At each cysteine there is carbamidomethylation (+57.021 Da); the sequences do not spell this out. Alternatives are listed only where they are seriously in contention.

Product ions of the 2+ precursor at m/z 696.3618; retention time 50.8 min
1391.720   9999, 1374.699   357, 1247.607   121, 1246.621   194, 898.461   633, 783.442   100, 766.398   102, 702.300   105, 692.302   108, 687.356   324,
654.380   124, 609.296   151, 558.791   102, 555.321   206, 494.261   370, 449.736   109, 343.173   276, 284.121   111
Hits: {"RADVLVEDFAEK": 0.90}
Modifications: none; Precursor error: -0.1 ppm; Bonds covered: 5 of 11; Protein match: Glycine--tRNA ligase (glyQS, A0A1M5RV21); Position in protein: 101-112; Taxon: Flavobacterium johnsoniae; Precursor neutral mass: 1390.709 Da; Cleavage: one end was not made by the enzyme; Order not shown by the fragments: R1-D3, V4-L5, V6-E7, F9-A10, E11-K12
Peak identities:
343.173 b3
449.736 b8^2
494.261 y4
555.321 b5
558.791 b10^2
609.296 y5
687.356 prec-18^2
766.398 b7-17
783.442 b7
898.461 b8
1391.720 prec

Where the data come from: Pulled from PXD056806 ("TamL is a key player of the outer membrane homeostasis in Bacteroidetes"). The sample was taken from Flavobacterium johnsoniae. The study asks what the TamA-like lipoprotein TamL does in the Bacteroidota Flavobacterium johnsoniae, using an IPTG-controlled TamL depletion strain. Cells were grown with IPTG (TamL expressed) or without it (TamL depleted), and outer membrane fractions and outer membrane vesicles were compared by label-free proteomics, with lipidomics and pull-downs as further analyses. Conditions of this sample: medium: CYE medium. Proteins were cut into peptides with trypsin. The spectra were recorded on timsTOF Pro.